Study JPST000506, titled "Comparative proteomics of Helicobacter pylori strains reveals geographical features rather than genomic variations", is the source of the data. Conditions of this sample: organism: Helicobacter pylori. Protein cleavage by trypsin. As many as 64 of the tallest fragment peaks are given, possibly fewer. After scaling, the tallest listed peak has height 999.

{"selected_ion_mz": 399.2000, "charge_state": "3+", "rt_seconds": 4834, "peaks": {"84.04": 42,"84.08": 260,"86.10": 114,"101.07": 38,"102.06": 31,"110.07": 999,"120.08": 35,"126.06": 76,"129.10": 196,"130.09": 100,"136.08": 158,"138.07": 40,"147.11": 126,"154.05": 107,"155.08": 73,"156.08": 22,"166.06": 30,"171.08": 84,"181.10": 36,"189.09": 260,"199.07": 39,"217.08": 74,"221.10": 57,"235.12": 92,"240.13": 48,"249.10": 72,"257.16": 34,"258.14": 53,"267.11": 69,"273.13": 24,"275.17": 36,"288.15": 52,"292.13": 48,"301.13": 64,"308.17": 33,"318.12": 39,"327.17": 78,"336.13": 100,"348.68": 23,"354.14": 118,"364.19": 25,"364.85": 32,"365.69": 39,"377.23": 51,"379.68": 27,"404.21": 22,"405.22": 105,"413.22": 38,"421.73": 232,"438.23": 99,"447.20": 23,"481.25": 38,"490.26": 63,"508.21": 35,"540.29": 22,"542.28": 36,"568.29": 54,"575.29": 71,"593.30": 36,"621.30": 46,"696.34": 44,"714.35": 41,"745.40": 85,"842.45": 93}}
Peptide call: SEHPGIHYQK
Estimated confidence: firm, 99%
Other contenders: n/a
Mods: none
Precursor mass error: +0.0 ppm
Matched intensity: 83%
Backbone bonds with an ion: 8 of 9
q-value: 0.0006
Precursor neutral mass: 1194.578 Da
Assigned peaks:
mz,ion
84.04,E-H2O immonium
84.08,K-NH3 immonium
86.10,L/I immonium
101.07,Q immonium
102.06,E immonium
110.07,H immonium
129.10,y_1-H2O
130.09,y_1-NH3
136.08,Y immonium
147.11,y_1
155.08,PG internal
189.09,a_2
199.07,b_2-H2O
217.08,b_2
235.12,HP internal
249.10,EH-H2O internal
257.16,y_2-H2O
258.14,y_2-NH3
267.11,EH internal
273.13,HY-CO internal
275.17,y_2
288.15,y_4++
292.13,YQ internal
301.13,HY internal
308.17,GIH internal
327.17,y_8+++
336.13,b_3-H2O
354.14,b_3
379.68,b_7++
405.22,HPGI internal
413.22,y_7-NH3++
421.73,y_7++
438.23,y_3
490.26,y_8++
508.21,b_5
568.29,PGIHY internal
575.29,y_4
593.30,a_6
621.30,b_6
696.34,PGIHYQ internal
745.40,y_6
842.45,y_7